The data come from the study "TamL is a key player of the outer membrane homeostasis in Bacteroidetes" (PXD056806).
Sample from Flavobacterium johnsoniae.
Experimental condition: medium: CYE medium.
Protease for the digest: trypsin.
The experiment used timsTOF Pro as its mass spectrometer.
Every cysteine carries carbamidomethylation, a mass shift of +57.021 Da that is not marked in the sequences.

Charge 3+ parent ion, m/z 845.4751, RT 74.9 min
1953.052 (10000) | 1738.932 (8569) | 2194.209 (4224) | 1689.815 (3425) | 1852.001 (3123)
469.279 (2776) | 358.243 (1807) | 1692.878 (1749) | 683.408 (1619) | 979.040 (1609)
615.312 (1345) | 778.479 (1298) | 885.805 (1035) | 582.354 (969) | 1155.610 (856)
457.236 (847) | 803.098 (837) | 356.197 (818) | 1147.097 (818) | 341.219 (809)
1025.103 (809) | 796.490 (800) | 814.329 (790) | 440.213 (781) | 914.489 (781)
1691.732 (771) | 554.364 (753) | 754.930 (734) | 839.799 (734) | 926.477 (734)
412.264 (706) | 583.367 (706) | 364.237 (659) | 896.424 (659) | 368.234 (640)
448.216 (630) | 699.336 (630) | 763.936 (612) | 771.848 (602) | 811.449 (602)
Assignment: IINQITLPDSGEIILDGEKLQPK (very likely)
PTMs: none | Mass error: +1.2 ppm | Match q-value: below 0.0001 | Protein's organism: Flavobacterium johnsoniae
Ions assigned: {"y8": 914.49, "y14^2": 763.94, "y16": 1738.93, "y17": 1852.00, "y18": 1953.05, "y20": 2194.21, "b3": 341.22, "b4": 469.28, "b5": 582.35, "b6": 683.41, "b7": 796.49, "y14-H2O^2": 754.93, "b7-H2O": 778.48, "a5": 554.36, "prec-NH3^3": 839.80, "NQIT internal": 457.24}